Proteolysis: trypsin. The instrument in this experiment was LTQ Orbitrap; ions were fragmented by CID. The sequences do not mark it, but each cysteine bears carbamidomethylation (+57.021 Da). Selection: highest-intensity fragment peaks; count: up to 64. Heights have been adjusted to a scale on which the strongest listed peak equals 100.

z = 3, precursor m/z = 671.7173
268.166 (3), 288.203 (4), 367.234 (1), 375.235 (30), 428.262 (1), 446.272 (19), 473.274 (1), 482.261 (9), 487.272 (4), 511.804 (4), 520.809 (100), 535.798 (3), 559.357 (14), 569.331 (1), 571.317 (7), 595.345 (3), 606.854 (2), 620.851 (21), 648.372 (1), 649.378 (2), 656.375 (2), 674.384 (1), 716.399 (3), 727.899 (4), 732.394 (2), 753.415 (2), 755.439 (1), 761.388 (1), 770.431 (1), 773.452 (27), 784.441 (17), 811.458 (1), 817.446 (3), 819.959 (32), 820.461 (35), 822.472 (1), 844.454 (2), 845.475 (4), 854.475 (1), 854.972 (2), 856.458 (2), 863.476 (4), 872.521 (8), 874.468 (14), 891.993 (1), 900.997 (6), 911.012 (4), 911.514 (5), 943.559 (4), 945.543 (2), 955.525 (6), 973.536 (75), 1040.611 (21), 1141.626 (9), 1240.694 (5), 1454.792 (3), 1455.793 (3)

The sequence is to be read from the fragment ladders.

The precursor is at m/z 671.7173, its charge is 3+, and its neutral mass is 2012.130 Da.

With water plus a proton (19.018) as the starting point, the y ladder from the C-terminus reads:
y2 288.203: +269.185 = tentatively L/I + R, order unknown
y3 375.235: +87.032 = S
y4 446.272: +71.037 = A
y5 559.357: +113.085 = L/I
y6 674.384: +115.027 = D
y7 773.452: +99.068 = V
y8 872.521: +99.069 = V
y9 943.559: +71.038 = A
y10 1040.611: +97.052 = P
Going from the last y ion to the whole peptide (MH+): 972.53 = a gap that this step does not resolve

For the b series, read from the N-terminus and start from a proton (1.007):
b 569.331: +568.324 = a gap that this step does not resolve
b 716.399: +147.068 = F
b 817.446: +101.047 = T
b 874.468: +57.022 = G
b 973.536: +99.068 = V
b 1141.626: +168.090 = tentatively A + P, order unknown
b 1240.694: +99.068 = V
b 1454.792: +214.098 = tentatively D + V, order unknown

Sequence with mass gaps: {568.324}FTGVPAVVDLAS{269.185}. Any L could be I.

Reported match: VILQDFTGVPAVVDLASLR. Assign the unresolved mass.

Gap 568.324 -> VILQD (568.322)
Gap 269.185 -> LR (269.185)
Whole peptide: calculated 2012.131 Da, measured 2012.130.

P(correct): 99%
Fragment ions: 288.203 -> y(2), 375.235 -> y(3), 446.272 -> y(4), 559.357 -> y(5), 674.384 -> y(6), 773.452 -> y(7), 872.521 -> y(8), 943.559 -> y(9), 1040.611 -> y(10), 520.809 -> y(10) 2+, 649.378 -> y(13) 2+, 844.454 -> y(16) 2+, 900.997 -> y(17) 2+, 569.331 -> b(5), 716.399 -> b(6), 817.446 -> b(7), 874.468 -> b(8), 973.536 -> b(9), 1141.626 -> b(11), 1240.694 -> b(12), 1454.792 -> b(14), 428.262 -> y(4)-H2O, 656.375 -> y(6)-H2O, 755.439 -> y(7)-H2O, 511.804 -> y(10)-H2O 2+, 891.993 -> y(17)-H2O 2+, 856.458 -> b(8)-H2O, 955.525 -> b(9)-H2O, 945.543 -> a(9), 268.166 -> int. VPA, 367.234 -> int. VPAV, 482.261 -> int. PAVVD, 595.345 -> int. PAVVDL, 1455.793 -> b(14) M+1